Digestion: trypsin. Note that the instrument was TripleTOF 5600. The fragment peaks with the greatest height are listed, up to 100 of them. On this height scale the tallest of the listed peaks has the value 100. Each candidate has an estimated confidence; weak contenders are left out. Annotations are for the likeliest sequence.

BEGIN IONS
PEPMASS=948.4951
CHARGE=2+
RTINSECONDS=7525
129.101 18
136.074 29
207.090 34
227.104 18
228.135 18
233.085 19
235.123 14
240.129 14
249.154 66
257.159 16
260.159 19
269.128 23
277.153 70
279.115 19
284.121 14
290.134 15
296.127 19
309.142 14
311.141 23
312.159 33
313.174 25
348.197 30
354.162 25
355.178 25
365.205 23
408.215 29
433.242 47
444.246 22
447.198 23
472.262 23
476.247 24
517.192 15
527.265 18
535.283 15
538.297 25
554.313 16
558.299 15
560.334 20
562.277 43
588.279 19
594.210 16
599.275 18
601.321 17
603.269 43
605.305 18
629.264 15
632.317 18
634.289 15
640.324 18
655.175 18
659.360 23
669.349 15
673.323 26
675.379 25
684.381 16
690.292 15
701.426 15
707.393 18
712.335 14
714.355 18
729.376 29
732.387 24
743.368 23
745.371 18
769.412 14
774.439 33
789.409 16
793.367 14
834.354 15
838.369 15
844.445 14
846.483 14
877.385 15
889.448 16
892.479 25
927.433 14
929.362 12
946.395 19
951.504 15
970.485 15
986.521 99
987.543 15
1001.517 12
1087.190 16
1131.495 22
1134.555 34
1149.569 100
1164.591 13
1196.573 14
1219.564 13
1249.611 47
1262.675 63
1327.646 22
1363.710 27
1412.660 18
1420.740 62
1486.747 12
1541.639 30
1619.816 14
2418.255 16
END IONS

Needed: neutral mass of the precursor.
First m/z − 1.00728, then × 2: 1894.976 Da.

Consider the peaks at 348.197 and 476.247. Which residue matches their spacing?
Here the gap is 128.050, a match for glutamine (Q) with its residue mass of 128.059.

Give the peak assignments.
433.242 y5, 562.277 y6, 675.379 y7, 774.439 y8, 889.448 y9, 986.521 y10, 1149.569 y11, 1262.675 y12, 1363.710 y13, 1420.740 y14, 1619.816 y16, 277.153 b2, 348.197 b3, 476.247 b4, 257.159 y3-H2O, 312.159 internal PDV, 136.074 Imm-Y

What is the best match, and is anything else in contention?
YLAQGTIYPDVIESAGAK
Posterior probability: 99%